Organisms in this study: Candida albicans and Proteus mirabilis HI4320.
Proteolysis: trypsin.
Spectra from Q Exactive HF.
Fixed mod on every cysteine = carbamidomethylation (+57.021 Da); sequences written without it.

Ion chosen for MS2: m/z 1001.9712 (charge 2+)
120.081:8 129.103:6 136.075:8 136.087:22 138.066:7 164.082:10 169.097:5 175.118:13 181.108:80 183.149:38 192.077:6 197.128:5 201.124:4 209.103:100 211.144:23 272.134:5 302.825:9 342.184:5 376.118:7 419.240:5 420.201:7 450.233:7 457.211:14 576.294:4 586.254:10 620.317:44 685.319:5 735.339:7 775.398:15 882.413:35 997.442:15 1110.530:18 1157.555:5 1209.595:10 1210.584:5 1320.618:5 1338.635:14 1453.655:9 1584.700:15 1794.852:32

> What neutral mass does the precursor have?
From (m/z − 1.00728) × 2 we get 2001.928 Da.

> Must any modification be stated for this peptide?
Modifications to report: none.

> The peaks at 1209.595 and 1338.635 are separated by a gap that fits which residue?
Taking the difference yields 129.040, in agreement with glutamate (E), residue mass 129.043.

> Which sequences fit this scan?
- HAPIMDEVLDFDTVMNR, 99%

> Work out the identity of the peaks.
120.081: immonium F | 169.097: AP internal | 175.118: y1 | 181.108: a2 | 183.149: PI-CO internal | 201.124: TV internal | 209.103: b2 | 211.144: PI internal | 272.134: y2-NH3 | 342.184: PIM internal | 376.118: MDE internal | 419.240: b4 | 420.201: y3 | 457.211: PIMD internal | 586.254: PIMDE internal | 620.317: y5 | 685.319: PIMDEV internal | 735.339: y6 | 882.413: y7 | 997.442: y8 | 1110.530: y9 | 1209.595: y10 | 1320.618: y11-H2O | 1338.635: y11 | 1453.655: y12 | 1584.700: y13 | 1794.852: y15

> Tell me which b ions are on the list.
b2 and b4.